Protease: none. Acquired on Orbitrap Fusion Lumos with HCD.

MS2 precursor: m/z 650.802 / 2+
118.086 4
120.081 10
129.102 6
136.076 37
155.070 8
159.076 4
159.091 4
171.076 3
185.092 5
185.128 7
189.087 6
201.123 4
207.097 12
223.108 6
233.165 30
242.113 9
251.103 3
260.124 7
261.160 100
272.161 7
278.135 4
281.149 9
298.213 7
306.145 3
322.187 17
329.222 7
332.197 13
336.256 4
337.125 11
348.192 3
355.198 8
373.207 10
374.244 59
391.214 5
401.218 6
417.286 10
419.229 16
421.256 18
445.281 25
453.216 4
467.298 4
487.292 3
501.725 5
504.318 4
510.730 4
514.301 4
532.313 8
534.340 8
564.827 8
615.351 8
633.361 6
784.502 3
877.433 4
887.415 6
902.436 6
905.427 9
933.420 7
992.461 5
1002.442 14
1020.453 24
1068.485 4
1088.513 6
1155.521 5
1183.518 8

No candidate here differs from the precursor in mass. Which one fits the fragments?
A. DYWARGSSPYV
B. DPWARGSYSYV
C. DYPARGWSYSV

Answer: B

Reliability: secure, 99%
Marked peaks: 118.086 = y1, 136.076 = immonium Y, 159.091 = immonium W, 185.092 = a2, 281.149 = y2, 501.725 = b9-H2O²⁺, 510.730 = b9²⁺, 902.436 = y8, 905.427 = a8, 933.420 = b8, 992.461 = a9, 1002.442 = b9-H2O, 1020.453 = b9, 1088.513 = y9, 1155.521 = a10, 1183.518 = b10